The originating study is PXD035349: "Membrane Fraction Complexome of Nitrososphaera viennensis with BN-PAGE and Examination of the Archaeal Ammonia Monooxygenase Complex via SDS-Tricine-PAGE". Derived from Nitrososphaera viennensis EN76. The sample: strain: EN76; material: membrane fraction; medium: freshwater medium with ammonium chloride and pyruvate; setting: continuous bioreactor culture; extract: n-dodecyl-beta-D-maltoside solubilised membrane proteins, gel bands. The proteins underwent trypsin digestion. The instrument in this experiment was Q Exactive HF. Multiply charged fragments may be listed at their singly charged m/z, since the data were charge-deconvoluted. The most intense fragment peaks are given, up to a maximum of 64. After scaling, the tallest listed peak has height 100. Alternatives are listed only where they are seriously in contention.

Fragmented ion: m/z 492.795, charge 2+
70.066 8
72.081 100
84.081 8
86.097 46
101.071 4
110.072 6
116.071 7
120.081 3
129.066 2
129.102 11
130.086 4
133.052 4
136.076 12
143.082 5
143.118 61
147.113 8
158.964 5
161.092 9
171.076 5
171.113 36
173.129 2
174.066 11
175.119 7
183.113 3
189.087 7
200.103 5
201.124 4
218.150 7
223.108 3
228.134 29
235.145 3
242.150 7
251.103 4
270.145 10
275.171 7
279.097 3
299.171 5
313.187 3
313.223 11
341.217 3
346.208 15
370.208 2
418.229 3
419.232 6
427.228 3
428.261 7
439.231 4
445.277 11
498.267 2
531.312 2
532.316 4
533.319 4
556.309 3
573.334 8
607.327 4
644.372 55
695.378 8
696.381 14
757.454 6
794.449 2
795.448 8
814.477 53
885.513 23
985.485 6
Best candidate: VAGIAQVAGAK [99%]
Elemental formula: C43H77N13O13; Calculated monoisotopic mass: 983.5764 Da; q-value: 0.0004; Protein match: Glucose/ribitol dehydrogenase family protein (sdr-1, A0A060HH82); Location: 384-394
Peak labels: immonium V 72.08; a2 143.12; y7 644.37; y9 814.48; immonium L/I 86.10; b2 171.11; b3 228.13; y10 885.51; y4 346.21; y1-18 129.10; a4 313.22; y5 445.28; y6 573.33; y1 147.11; immonium K-17 84.08; y3 275.17; y2 218.15; AGI internal 242.15; y8 757.45; AQ internal 200.10; AQV internal 299.17; y1-17 130.09; y2-17 201.12; immonium Q 101.07; b4 341.22; IAQ internal 313.19; y6-17 556.31; AG internal 129.07; GIAQ internal 370.21